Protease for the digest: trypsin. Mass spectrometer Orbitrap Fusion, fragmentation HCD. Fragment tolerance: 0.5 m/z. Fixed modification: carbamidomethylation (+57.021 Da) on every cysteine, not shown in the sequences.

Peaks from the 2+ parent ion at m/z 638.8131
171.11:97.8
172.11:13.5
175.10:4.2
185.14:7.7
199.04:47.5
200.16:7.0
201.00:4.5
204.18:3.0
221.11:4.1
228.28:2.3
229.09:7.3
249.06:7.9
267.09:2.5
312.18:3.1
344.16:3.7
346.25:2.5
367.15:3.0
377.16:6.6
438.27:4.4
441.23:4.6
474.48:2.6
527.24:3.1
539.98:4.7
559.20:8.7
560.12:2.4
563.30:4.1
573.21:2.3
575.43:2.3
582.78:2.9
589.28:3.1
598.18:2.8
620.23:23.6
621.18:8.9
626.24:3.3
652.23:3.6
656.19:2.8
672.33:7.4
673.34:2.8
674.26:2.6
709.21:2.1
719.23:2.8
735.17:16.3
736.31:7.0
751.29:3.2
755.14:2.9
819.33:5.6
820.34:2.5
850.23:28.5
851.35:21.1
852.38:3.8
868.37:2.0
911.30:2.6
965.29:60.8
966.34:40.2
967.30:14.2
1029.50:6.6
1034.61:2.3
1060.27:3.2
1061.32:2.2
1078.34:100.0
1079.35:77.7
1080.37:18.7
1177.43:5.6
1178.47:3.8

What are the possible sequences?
{"VVIDDDGWTTR": "99%"}

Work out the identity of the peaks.
171.11 is a2+ | 175.10 is y1+ | 199.04 is b2+ | 312.18 is b3+ | 377.16 is y3+ | 563.30 is y4+ | 589.28 is y10++ | 620.23 is y5+ | 621.18 is y5+ isotope | 735.17 is y6+ | 736.31 is y6+ isotope | 850.23 is y7+ | 965.29 is y8+ | 966.34 is y8+ isotope | 1060.27 is y9-H2O+ | 1078.34 is y9+ | 1079.35 is y9+ isotope | 1177.43 is y10+ | 1178.47 is y10+ isotope

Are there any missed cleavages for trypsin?
The peptide contains none.

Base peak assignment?
The peak at m/z 1078.34 belongs to y9+, i.e. the last 9 residues (IDDDGWTTR), charge 1+.